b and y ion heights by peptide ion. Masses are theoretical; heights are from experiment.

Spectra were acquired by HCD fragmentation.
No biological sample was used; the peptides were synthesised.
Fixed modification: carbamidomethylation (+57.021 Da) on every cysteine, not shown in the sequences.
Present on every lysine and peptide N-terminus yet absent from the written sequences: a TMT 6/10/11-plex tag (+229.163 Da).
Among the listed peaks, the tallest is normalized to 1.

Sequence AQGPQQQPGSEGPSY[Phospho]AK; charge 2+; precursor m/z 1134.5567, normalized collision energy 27
301.207,0.13 b1
376.276,0.21 y1
429.266,0.28 b2
447.313,0.13 y2
486.287,0.17 b3
690.343,0.04 y3
711.399,0.13 b5
839.457,0.22 b6
874.427,0.09 y5
891.917,0.05 y14^2
920.427,0.08 y15^2
931.449,0.44 y6
967.516,1.00 b7
984.457,0.10 y16^2
1060.491,0.05 y7
1064.569,0.03 b8
1121.590,0.07 b9
1147.523,0.06 y8
1204.545,0.07 y9
1208.622,0.06 b10
1301.598,0.80 y10
1337.665,0.27 b11
1394.686,0.07 b12
1429.656,0.03 y11
1782.826,0.04 y14
1839.848,0.06 y15
1892.838,0.05 b16

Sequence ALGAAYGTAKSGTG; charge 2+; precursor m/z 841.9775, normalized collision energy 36
301.207,1.00 b1
414.291,0.45 b2
471.313,0.46 b3
542.350,0.52 b4
613.387,0.50 b5
678.398,0.25 y5
681.911,0.28 b10^2
725.427,0.10 b11^2
749.435,0.23 y6
753.938,0.07 b12^2
776.450,0.26 b6
804.461,0.06 b13^2
850.483,0.11 y7
907.505,0.39 y8
934.520,0.09 b8
1005.557,0.06 b9
1070.568,0.21 y9
1141.605,0.15 y10
1212.642,0.08 y11
1269.664,0.20 y12
1382.748,0.13 y13

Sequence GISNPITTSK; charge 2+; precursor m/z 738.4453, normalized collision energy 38
287.192,0.53 b1
376.276,0.36 y1
400.276,0.50 b2
438.274,0.01 y6^2
463.308,0.36 y2
487.308,0.39 b3
564.355,0.35 y3
601.351,1.00 b4
665.403,0.54 y4
698.403,0.17 b5
778.487,0.09 y5
811.488,0.22 b6
875.540,0.61 y6
912.535,0.12 b7
989.583,0.09 y7
1013.583,0.05 b8
1076.615,0.16 y8
1100.615,0.04 b9
1189.699,0.02 y9

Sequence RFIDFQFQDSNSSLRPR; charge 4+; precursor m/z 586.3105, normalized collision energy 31
175.119,0.08 y1
193.639,0.02 b1^2
267.173,0.03 b2^2
271.182,0.02 y4^2
272.172,0.08 y2
314.698,0.01 y5^2
323.716,0.01 b3^2
358.214,0.02 y6^2
381.229,1.00 b4^2
415.236,0.02 y7^2
436.221,0.01 y11^3
454.763,0.04 b5^2
458.752,0.56 y8^2
516.265,0.10 y9^2
518.792,0.25 b6^2
566.273,0.01 y14^3
580.294,0.17 y10^2
592.327,0.13 b7^2
653.829,0.32 y11^2
656.356,0.08 b8^2
691.023,0.06 b15^3
713.869,0.44 b9^2
715.421,0.04 y6
717.858,0.08 y12^2
723.374,0.06 b16^3
757.385,0.06 b10^2
761.451,0.08 b4
791.392,0.73 y13^2
814.407,0.06 b11^2
829.464,0.03 y7
848.906,0.04 y14^2
857.923,0.02 b12^2
908.519,0.02 b5
1036.578,0.03 b6

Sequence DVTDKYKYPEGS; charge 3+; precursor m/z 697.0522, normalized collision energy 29
345.197,0.50 b1
389.167,0.50 y4
660.340,1.00 b4
715.408,1.00 y8^2